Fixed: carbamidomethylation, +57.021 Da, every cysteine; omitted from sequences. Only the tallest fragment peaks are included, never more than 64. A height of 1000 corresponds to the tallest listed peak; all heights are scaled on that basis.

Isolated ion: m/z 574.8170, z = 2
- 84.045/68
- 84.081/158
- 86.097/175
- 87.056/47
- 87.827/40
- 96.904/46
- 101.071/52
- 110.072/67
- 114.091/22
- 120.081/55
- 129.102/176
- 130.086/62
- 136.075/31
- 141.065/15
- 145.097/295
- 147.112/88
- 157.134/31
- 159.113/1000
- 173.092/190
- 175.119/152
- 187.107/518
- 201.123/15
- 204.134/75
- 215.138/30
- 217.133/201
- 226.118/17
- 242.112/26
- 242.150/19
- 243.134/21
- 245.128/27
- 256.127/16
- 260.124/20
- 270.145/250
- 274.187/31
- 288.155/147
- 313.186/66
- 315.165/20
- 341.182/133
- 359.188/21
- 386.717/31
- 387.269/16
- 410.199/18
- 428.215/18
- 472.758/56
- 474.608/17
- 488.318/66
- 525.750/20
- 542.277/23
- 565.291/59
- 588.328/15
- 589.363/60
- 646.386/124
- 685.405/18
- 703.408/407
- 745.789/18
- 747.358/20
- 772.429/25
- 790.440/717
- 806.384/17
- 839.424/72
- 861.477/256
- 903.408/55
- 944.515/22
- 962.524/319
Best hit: SVTASGGTTLVR
Certainty: 0.99
Modifications: none
Elemental formula: C47H85N15O18
Intensity explained: 74%
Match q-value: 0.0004
Measured neutral mass: 1147.619 Da
Interpreted peaks: {"y1": 175.119, "y2": 274.187, "y3": 387.269, "y4": 488.318, "y5": 589.363, "y6": 646.386, "y7": 703.408, "y8": 790.440, "y9": 861.477, "y10": 962.524, "b2": 187.107, "b3": 288.155, "b4": 359.188, "y8-H2O": 772.429, "y8-H2O 2+": 386.717, "y10-H2O": 944.515, "y10-H2O 2+": 472.758, "b3-H2O": 270.145, "b4-H2O": 341.182, "b5-H2O": 428.215, "a2": 159.113, "internal TA-CO": 145.097, "internal TA": 173.092, "internal VT": 201.123, "internal TL": 215.138, "internal TAS-H2O": 242.112, "internal TAS": 260.124, "imm. L/I": 86.097}

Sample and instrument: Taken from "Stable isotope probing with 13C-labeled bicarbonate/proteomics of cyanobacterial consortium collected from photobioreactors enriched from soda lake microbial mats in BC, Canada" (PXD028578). Species of origin: Phormidium sp. OSCR. The sample: material: cell pellet; treatment: 13C-bicarbonate (2% 13C); setting: stirred photobioreactor, 16:8 h light:dark. Peptides were produced with trypsin as the protease. Spectra from Q Exactive, fragmentation method HCD.